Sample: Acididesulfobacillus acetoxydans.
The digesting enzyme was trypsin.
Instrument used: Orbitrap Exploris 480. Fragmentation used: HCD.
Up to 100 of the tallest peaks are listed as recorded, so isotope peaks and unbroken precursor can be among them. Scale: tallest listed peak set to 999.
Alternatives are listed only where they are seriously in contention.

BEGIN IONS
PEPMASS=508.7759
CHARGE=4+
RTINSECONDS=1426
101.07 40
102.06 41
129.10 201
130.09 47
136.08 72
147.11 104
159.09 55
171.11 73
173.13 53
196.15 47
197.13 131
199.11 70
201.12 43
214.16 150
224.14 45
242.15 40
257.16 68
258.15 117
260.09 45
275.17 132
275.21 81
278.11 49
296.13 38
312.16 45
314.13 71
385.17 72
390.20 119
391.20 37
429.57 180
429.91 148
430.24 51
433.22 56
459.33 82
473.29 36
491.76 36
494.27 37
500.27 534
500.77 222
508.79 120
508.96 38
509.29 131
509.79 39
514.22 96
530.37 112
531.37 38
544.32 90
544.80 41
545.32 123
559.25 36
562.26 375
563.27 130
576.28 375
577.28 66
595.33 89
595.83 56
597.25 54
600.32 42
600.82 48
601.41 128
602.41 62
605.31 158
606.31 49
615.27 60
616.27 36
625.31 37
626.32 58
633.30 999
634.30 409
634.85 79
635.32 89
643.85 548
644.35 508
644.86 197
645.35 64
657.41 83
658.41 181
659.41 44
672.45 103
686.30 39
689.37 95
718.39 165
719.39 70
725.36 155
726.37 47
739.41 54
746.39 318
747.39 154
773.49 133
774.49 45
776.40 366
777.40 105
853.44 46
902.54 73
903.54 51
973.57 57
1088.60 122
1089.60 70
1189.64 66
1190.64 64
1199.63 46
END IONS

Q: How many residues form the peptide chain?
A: It has 19 residues.

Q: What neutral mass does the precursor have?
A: Using (m/z − 1.00728) × 4, the mass is 2031.074 Da.

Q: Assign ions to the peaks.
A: y1 +K (147.11), y2 +K (275.21), y4 +AL (459.33), y5 +A (530.37), y6 +A (601.41), y7 +A (672.45), y8 +T (773.49), y9 +E (902.54), y10 +A (973.57), y11 +D (1088.60), y11^2 (544.80), y12 +T (1189.64), y12^2 (595.33), y13^2 +P (643.85), y13^3 (429.57), b3 +RFE (433.22), b4 +E (562.26), b5 +A (633.30), b6 +L (746.39), y1-H2O (129.10), y1-NH3 (130.09), y13-H2O^2 (634.85), a5 (605.31), a6 (718.39), int(PT-CO) (171.11), int(PT) (199.11), int(PTD-H2O) (296.13), int(PTD) (314.13), int(PTDA) (385.17), int(PTDAE) (514.22), E immonium (102.06), y13^3 iso1 (429.91), y13^3 iso2 (430.24), y5 iso1 (531.37), b4 iso1 (563.27), y12^2 iso1 (595.83), y6 iso1 (602.41), a5 iso1 (606.31), b5 iso1 (634.30), y13^2 iso1 (644.35), y13^2 iso2 (644.86), y13^2 iso3 (645.35), a6 iso1 (719.39), b6 iso1 (747.39), y8 iso1 (774.49), y9 iso1 (903.54), y11 iso1 (1089.60), y12 iso1 (1190.64)

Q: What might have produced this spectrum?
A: RFEEALPTDAETAAAALKK - very high

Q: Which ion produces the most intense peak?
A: For m/z 633.30, the assignment is b5: the first 5 residues (RFEEA), charge 1+.